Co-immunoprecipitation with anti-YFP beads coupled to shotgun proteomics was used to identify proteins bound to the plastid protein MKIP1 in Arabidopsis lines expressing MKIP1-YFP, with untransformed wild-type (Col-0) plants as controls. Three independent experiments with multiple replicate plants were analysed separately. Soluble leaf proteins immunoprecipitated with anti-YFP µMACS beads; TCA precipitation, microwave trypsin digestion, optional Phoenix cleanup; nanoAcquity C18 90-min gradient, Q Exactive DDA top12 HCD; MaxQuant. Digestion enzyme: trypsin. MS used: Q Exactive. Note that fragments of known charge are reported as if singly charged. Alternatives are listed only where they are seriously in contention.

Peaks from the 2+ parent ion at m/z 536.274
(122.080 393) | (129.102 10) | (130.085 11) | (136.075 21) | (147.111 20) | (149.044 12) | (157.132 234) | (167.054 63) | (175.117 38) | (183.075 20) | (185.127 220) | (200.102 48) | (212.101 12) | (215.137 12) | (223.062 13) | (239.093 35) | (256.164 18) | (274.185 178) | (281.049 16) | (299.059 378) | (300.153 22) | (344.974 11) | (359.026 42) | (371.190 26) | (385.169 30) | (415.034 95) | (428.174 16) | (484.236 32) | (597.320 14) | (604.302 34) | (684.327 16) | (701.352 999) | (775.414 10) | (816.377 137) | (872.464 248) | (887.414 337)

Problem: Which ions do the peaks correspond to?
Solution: 175.12 -> y1, 274.19 -> y2, 604.30 -> y5, 701.35 -> y6, 816.38 -> y7, 887.41 -> y8, 185.13 -> b2, 256.16 -> b3, 371.19 -> b4, 684.33 -> y6-NH3, 157.13 -> a2, 212.10 -> int(PN), 300.15 -> int(LAD), 428.17 -> int(DPNT)

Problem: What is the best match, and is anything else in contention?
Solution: ALADPNTDVR
Reliability: 99%

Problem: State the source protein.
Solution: Protein ILITYHIA (ILA, F4I893), residues 1286 to 1295; it is shared, with other genes numbering 4.

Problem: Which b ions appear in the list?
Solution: b2, b3 and b4.